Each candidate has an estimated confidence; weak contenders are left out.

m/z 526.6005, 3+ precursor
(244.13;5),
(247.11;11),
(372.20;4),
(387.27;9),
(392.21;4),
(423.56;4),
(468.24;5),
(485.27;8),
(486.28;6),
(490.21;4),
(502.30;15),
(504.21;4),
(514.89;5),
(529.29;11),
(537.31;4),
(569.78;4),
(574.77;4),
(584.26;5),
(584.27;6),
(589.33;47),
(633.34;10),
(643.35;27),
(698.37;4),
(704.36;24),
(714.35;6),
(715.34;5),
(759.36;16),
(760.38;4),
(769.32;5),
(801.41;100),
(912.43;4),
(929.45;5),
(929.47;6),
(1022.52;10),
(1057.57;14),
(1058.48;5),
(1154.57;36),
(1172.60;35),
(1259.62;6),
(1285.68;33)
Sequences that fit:
- EYLDKQPDSDVLR	0.99
Chemical formula: C68H108N18O25
Precursor error: +4.0 ppm
Matched intensity: 77%
Cleavages seen: 9 of 12
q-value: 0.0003
Ions assigned: 387.27: y3 | 502.30: y4 | 589.33: y5 | 704.36: y6 | 801.41: y7 | 929.47: y8 | 1057.57: y9 | 529.29: y9++ | 1172.60: y10 | 1285.68: y11 | 643.35: y11++ | 485.27: y4-NH3 | 392.21: y7-H2O++ | 912.43: y8-NH3 | 1154.57: y10-H2O | 759.36: b6-H2O | 1058.48: b9-H2O | 244.13: internal DK

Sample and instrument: Cleaved with trypsin. Note that the instrument was timsTOF HT.